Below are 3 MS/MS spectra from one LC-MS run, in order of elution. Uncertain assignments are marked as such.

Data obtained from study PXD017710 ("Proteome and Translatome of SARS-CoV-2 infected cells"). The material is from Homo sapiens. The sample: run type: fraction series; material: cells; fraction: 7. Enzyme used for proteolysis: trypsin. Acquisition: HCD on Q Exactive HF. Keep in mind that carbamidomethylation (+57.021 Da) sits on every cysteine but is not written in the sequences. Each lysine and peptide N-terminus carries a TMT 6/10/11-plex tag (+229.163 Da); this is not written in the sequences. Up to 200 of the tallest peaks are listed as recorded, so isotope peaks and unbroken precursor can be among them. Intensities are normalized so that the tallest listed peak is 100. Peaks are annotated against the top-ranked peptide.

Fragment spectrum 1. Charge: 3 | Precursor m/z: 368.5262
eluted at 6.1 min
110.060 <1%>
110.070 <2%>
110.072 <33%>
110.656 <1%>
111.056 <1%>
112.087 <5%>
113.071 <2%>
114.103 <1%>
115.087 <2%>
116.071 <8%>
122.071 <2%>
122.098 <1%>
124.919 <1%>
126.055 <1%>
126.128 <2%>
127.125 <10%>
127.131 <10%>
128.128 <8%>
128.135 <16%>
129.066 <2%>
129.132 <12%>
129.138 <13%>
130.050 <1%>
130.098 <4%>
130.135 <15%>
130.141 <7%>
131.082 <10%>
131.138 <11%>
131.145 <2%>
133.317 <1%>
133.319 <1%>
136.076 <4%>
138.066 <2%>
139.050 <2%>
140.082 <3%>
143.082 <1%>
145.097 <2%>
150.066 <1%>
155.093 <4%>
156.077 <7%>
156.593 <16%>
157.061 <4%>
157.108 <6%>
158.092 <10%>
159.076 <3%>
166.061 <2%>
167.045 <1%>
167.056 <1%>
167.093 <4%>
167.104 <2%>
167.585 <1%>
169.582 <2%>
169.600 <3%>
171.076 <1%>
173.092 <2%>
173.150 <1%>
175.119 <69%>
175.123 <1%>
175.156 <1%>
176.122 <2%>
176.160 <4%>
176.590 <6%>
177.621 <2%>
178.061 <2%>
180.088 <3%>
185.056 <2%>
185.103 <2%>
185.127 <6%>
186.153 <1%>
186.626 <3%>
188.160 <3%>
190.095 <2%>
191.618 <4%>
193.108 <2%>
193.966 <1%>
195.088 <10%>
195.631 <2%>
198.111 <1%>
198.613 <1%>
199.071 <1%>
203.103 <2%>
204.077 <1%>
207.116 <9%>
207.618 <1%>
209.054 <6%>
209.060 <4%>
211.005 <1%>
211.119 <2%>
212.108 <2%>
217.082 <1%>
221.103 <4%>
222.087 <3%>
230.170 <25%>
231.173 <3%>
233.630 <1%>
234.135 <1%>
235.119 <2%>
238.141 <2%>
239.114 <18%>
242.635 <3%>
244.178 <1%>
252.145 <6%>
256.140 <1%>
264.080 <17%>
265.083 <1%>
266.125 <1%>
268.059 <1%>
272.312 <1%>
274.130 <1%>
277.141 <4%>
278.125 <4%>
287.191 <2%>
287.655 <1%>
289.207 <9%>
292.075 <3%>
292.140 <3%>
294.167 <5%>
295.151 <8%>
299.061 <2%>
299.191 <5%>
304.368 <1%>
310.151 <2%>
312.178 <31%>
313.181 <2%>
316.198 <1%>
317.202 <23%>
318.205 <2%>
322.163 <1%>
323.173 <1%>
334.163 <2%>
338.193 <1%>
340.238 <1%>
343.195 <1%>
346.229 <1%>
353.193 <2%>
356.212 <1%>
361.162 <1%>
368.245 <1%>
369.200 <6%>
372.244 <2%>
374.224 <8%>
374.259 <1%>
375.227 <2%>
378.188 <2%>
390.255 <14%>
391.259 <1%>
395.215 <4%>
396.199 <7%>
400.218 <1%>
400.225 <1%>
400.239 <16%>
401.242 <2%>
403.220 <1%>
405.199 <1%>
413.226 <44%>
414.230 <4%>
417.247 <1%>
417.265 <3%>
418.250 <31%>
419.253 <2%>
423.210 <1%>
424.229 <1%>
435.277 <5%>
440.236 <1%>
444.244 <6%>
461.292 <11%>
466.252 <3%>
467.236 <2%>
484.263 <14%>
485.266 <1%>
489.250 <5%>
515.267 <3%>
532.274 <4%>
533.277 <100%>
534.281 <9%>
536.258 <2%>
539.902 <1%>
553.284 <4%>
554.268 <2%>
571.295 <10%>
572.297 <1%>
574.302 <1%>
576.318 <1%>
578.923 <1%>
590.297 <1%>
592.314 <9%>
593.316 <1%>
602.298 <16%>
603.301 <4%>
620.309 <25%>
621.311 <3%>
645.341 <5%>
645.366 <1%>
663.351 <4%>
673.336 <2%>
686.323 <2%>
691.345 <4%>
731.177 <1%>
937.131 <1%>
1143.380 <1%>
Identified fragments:
y1 +R 175.119
y2 +H 312.178
y2 2+ 156.593
y3 +T 413.226
y3 2+ 207.116
y4 +A 484.263
y4 2+ 242.635
y5 +S 571.295
y6 +D 686.323
b1 +S 317.202
b2 +T 418.250
b3 +D 533.277
b4 +S 620.309
b5 +A 691.345
y1-H2O 157.108
y1-NH3 158.092
y2-H2O 294.167
y2-NH3 295.151
y3-H2O 395.215
y3-NH3 396.199
y3-H2O 2+ 198.111
y4-H2O 466.252
y4-NH3 467.236
y4-H2O 2+ 233.630
y5-H2O 553.284
y5-NH3 554.268
b2-H2O 400.239
b3-H2O 515.267
b4-H2O 602.298
b5-H2O 673.336
a1 289.207
a2 390.255
a4 592.314
a5 663.351
SA-CO internal 131.082
AT-CO internal 145.097
SA internal 159.076
AT internal 173.092
TD-H2O internal 199.071
TH-CO internal 211.119
TD internal 217.082
TH-H2O internal 221.103
TH internal 239.114
ATH-H2O internal 292.140
ATH internal 310.151
Imm-H 110.072
Imm-R-NH3 112.087
intact tag 230.170
reporter 126.128
reporter 127.125
reporter 127.131
reporter 128.128
reporter 128.135
reporter 129.132
reporter 129.138
reporter 130.135
reporter 130.141
reporter 131.138
reporter 131.145
y1 isotope 176.122
y3 2+ isotope 207.618
intact tag isotope 231.173
y2 isotope 313.181
b1 isotope 318.205
a2 isotope 391.259
b2-H2O isotope 401.242
y3 isotope 414.230
b2 isotope 419.253
y4 isotope 485.266
b3 isotope 534.281
y5 isotope 572.297
a4 isotope 593.316
b4-H2O isotope 603.301
b4 isotope 621.311
Top hit: STDSATHR, 99%
Formula: C41[13C]4H75N14[15N]O17
Calculated mass: 1102.5570 Da
Share of listed intensity explained: 71%
Bonds covered: 7 of 7
From protein: RNA polymerase-associated protein LEO1 (LEO1, Q8WVC0)
Measured neutral mass: 1102.557 Da
Specificity: one end was not made by the enzyme

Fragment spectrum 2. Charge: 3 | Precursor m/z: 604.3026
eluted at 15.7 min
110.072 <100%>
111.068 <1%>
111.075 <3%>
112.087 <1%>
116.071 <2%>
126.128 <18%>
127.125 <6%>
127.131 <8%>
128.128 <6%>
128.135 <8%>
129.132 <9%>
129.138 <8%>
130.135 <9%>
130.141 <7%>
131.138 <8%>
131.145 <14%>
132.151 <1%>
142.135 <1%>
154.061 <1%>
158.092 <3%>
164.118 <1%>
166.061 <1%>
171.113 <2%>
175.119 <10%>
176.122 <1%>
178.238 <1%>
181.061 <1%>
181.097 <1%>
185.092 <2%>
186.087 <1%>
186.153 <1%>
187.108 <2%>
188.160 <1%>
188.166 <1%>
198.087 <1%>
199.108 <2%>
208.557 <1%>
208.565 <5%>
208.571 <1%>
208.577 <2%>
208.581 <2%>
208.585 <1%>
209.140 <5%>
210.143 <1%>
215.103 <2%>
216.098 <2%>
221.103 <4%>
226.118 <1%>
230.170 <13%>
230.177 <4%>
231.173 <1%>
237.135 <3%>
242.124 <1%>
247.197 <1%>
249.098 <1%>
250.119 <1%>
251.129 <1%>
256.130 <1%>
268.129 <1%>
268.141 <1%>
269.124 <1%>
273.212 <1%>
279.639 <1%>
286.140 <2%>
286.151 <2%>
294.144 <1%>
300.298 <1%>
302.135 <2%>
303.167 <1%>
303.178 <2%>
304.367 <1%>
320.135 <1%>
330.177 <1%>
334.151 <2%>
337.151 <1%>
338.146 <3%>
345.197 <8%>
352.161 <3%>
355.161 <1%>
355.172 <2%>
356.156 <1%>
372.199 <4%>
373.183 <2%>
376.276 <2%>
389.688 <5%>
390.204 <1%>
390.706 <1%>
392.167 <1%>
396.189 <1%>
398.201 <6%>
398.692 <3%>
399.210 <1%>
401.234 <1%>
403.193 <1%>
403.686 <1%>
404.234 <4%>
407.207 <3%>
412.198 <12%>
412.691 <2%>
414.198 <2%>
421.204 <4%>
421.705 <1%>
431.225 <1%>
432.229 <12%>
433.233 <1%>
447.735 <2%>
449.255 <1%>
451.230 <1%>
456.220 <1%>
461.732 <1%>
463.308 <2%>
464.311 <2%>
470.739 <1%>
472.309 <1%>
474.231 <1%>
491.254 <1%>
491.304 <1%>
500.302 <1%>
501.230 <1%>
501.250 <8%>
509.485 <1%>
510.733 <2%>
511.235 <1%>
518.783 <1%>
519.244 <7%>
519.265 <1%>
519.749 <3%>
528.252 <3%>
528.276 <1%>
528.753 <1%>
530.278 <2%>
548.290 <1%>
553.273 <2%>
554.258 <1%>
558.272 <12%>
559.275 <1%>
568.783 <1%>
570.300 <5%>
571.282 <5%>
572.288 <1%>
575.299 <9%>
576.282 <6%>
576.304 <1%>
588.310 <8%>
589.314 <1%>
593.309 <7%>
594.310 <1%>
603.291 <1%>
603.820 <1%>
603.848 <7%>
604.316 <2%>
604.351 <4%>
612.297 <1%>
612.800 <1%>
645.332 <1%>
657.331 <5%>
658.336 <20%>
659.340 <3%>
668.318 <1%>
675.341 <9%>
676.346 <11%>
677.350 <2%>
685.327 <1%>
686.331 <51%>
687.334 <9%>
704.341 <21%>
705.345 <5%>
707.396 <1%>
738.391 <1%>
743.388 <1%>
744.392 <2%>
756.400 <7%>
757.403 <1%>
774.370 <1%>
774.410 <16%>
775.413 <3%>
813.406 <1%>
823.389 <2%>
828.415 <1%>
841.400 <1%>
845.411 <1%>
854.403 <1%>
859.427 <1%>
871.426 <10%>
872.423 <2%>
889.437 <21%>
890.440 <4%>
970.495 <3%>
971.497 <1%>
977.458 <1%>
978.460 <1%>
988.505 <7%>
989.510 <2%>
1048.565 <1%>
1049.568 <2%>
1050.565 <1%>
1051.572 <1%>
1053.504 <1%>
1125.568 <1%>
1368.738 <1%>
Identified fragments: none made
Top hit: unknown
Measured neutral mass: 1809.886 Da

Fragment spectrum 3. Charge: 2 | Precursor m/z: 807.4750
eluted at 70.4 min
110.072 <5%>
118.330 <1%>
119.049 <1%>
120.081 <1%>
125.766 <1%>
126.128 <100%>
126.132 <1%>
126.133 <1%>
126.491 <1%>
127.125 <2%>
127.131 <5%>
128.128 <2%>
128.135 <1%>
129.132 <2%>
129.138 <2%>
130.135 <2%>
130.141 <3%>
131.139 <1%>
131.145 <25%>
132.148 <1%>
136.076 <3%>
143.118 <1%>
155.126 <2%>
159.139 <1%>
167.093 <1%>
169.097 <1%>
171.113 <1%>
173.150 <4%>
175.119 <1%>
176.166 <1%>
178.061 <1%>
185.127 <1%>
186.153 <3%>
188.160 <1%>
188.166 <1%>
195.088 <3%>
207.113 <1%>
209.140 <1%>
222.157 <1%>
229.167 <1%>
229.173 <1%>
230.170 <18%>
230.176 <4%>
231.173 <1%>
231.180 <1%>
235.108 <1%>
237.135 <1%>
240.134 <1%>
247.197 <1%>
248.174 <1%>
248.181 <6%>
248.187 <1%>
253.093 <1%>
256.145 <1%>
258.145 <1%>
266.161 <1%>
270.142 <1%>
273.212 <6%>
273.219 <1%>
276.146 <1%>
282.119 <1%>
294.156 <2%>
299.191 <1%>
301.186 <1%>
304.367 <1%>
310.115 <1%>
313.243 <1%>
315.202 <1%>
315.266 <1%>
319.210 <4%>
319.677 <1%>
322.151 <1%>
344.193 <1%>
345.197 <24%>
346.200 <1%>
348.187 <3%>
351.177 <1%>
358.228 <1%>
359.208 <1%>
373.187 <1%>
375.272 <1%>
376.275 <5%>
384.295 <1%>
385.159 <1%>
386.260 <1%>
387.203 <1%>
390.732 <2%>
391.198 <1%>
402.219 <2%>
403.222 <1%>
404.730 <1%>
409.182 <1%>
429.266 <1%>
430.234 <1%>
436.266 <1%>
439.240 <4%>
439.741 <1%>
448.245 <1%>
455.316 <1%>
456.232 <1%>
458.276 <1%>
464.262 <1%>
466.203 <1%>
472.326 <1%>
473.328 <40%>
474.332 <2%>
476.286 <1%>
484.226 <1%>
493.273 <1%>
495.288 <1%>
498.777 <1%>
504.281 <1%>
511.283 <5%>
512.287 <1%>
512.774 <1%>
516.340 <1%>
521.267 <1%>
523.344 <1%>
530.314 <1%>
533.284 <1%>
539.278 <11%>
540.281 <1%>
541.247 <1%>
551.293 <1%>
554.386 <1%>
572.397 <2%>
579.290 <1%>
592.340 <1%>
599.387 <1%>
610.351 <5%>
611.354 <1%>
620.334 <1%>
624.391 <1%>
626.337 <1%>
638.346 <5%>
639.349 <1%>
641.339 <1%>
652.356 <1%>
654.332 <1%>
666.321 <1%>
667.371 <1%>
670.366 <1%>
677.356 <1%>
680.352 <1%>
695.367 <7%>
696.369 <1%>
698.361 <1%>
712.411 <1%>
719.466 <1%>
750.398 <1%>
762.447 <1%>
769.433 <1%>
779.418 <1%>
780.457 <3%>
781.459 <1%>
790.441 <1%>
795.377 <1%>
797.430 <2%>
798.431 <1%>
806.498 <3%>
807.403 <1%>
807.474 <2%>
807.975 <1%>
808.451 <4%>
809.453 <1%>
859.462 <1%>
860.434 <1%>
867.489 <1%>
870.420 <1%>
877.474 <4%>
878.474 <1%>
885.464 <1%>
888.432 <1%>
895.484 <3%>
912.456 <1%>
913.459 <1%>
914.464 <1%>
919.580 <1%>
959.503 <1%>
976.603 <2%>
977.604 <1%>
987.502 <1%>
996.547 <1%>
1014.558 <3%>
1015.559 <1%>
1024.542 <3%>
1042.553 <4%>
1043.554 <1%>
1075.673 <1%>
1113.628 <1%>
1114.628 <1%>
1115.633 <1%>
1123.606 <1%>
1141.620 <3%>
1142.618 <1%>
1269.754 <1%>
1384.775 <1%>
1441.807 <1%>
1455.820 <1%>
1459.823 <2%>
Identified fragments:
y1 +K 376.275
y2 +P 473.328
y3 +V 572.397
y4 +F 719.466
y6 +IS 919.580
y7 +G 976.603
y8 +V 1075.673
y10 +GH 1269.754
b1 +N(deam) 345.197
b2 +G 402.219
b3 +H 539.278
b4 +V 638.346
b5 +G 695.367
b5 2+ 348.187
b6 2+ +I 404.730
b7 +S 895.484
b7 2+ 448.245
b8 +F 1042.553
b9 +V 1141.620
y2-H2O 455.316
y3-H2O 554.386
b3-H2O 521.267
b4-H2O 620.334
b5-H2O 677.356
b6-H2O 790.441
b7-H2O 877.474
b7-H2O 2+ 439.240
b8-H2O 1024.542
b8-H2O 2+ 512.774
b9-H2O 1123.606
a3 511.283
a4 610.351
a5 667.371
a7 867.489
a8 1014.558
a9 1113.628
p 2+ 807.474
GI-CO internal 143.118
GH-CO internal 167.093
GI internal 171.113
GH internal 195.088
SF-CO internal 207.113
HV-CO internal 209.140
SF internal 235.108
HV internal 237.135
GIS-H2O internal 240.134
GIS internal 258.145
GHV internal 294.156
GHVG internal 351.177
Imm-H 110.072
Imm-F 120.081
intact tag 230.170
reporter 126.128
reporter 126.132
reporter 126.133
reporter 127.125
reporter 127.131
reporter 128.128
reporter 128.135
reporter 129.132
reporter 129.138
reporter 130.135
reporter 130.141
reporter 131.139
reporter 131.145
reporter isotope 132.148
intact tag isotope 231.173
b1 isotope 346.200
b2 isotope 403.222
b7-H2O 2+ isotope 439.741
y2 isotope 474.332
a3 isotope 512.287
b3 isotope 540.281
a4 isotope 611.354
b4 isotope 639.349
b5 isotope 696.369
p 2+ isotope 807.975
b7-H2O isotope 878.474
y7 isotope 977.604
a8 isotope 1015.559
b8 isotope 1043.554
a9 isotope 1114.628
a9 2nd isotope 1115.633
b9 isotope 1142.618
Top hit: N(deam)GHVGISFVPK, 99%
Formula: C69[13C]8H122N16[15N]2O19
Calculated mass: 1612.9343 Da
Share of listed intensity explained: 77%
Bonds covered: 10 of 10
From protein: Filamin-A (FLNA, P21333)
Measured neutral mass: 1612.935 Da